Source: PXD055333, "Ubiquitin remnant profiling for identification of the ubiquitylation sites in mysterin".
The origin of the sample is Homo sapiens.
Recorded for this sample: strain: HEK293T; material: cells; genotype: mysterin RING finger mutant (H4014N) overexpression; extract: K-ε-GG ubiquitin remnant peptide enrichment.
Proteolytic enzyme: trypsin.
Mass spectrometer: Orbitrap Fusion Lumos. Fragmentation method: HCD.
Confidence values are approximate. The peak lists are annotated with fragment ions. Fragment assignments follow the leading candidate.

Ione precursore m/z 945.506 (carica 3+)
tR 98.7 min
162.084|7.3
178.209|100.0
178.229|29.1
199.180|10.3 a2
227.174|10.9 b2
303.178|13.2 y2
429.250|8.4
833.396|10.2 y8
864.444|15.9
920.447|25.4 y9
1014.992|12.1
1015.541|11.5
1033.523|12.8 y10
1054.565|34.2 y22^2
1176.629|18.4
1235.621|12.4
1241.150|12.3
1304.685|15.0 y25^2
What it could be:
1. LIEEK[+114.0429]GAVEALAAALAHISGATSVDQR [tentative, 60%]
Precursor neutral mass: 2833.496 Da